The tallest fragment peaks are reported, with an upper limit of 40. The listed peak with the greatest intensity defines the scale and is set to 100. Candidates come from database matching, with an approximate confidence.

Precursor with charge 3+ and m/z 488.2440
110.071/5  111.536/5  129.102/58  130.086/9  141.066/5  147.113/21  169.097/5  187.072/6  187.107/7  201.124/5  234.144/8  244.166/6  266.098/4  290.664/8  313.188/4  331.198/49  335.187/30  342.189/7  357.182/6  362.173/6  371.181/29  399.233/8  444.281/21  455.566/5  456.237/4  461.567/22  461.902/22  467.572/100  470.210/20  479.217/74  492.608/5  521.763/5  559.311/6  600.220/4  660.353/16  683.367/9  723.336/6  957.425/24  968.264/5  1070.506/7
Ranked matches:
  RLESMGETDIPSK - 99%
Mods: none
Elemental formula: C60H103N17O23S
Error: -2.2 ppm
Intensity explained: 31%
Bonds covered: 7 of 12
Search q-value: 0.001
From protein: Transcriptional repressor NrdR (nrdR, A0A533I4S8)
Species: Paracoccus denitrificans
Precursor neutral mass: 1461.710 Da
Residues whose order the peaks leave open: R1-E3, S4-E7
Peaks accounted for:
110.071/5(?)  111.536/5(?)  129.102/58(y1-H2O)  130.086/9(y1-NH3)  141.066/5(?)  147.113/21(y1)  169.097/5(?)  187.072/6(?)  187.107/7(?)  201.124/5(?)  234.144/8(y2)  244.166/6(?)  266.098/4(?)  290.664/8(?)  313.188/4(y3-H2O)  331.198/49(y3)  335.187/30(?)  342.189/7(?)  357.182/6(?)  362.173/6(?)  371.181/29(?)  399.233/8(b3)  444.281/21(y4)  455.566/5(?)  456.237/4(?)  461.567/22(?)  461.902/22(?)  467.572/100(?)  470.210/20(?)  479.217/74(?)  492.608/5(?)  521.763/5(?)  559.311/6(y5)  600.220/4(?)  660.353/16(y6)  683.367/9(?)  723.336/6(?)  957.425/24(?)  968.264/5(?)  1070.506/7(?)

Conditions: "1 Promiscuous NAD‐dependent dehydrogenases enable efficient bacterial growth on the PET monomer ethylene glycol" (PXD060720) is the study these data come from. Sampled organism(s): Paracoccus denitrificans SD1. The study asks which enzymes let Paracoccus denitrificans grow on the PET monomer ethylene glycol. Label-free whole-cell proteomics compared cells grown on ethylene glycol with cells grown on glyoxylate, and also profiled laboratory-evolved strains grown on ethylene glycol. Cleavage enzyme: trypsin. Instrument and fragmentation method: Orbitrap Exploris 480, HCD.